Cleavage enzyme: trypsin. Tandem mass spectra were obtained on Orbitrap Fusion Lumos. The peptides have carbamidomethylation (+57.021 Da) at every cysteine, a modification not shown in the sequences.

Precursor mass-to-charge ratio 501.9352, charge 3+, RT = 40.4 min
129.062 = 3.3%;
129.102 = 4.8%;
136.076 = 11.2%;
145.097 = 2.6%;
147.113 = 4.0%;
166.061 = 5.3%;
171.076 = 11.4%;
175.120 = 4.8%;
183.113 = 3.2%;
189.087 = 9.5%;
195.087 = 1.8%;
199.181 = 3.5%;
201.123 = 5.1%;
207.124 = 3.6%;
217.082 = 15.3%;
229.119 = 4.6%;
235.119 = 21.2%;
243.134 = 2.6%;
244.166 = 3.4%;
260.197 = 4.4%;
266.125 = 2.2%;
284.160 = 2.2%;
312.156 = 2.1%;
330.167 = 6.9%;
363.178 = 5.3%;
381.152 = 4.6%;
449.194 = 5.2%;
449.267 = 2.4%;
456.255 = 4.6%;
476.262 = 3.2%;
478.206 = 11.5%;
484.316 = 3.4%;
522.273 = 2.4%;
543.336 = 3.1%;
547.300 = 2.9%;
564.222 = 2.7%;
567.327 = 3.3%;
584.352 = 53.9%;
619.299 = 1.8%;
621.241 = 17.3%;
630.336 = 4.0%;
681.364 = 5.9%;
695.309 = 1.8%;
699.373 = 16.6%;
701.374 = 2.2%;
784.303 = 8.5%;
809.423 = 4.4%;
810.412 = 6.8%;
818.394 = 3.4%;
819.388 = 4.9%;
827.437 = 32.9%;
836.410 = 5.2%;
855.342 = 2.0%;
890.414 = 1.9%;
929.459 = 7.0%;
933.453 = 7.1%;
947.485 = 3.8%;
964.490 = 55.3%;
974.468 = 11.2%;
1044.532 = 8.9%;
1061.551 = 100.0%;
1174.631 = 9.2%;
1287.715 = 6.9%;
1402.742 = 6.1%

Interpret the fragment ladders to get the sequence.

Charge 3+ and m/z 501.9352 put the neutral mass of the precursor at 1502.784 Da.

Reading from the C-terminal end, the y series starts at water plus a proton (19.018):
y1 147.113: +128.095 = K
y2 244.166: +97.053 = P
y(n) 584.352: +340.186 = residues left unassigned
y(n) 699.373: +115.021 = D
y(n) 827.437: +128.064 = Q
y(n) 964.490: +137.053 = H
y(n) 1061.551: +97.061 = P
y(n) 1174.631: +113.080 = L/I
y(n) 1287.715: +113.084 = L/I
y(n) 1402.742: +115.027 = D
Final y -> MH+: 101.05 = T

Start at 1.007 (a proton) and follow the b series from the N-terminus:
b2 217.082: +216.075 = tentatively D + T, or E + S, order unknown
b3 330.167: +113.085 = L/I

From these steps alone: TDLLPHQD<gap 340.186>PK. I and L are not distinguished.

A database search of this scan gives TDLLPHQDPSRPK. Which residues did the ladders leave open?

- PSR: calculated 340.186, observed 340.186
The peptide's calculated mass is 1502.784 Da.

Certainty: 0.99
Ions assigned: 1061.551 y9; 964.490 y8; 584.352 y5; 827.437 y7; 235.119 int(PH); 699.373 y6; 217.082 b2; 478.206 int(PHQD); 189.087 a2; 1174.631 y10; 1044.532 y9-NH3; 330.167 b3; 1287.715 y11; 810.412 y7-NH3; 1402.742 y12; 681.364 y6-H2O; 201.123 int(DL-CO); 129.102 y1-H2O; 381.152 int(HQD); 229.119 int(DL); 809.423 y7-H2O; 147.113 y1; 207.124 int(PH-CO); 244.166 y2; 567.327 y5-NH3; 522.273 y9-H2O++; 266.125 int(HQ); 312.156 b3-H2O
Looks chimeric with: GHPALATAYGDNCR (3+), giving 175.120 y1; 195.087 b2; 363.178 b4; 449.194 y3; 476.262 b5; 547.300 b6; 564.222 y4; 621.241 y5; 784.303 y6; 855.342 y7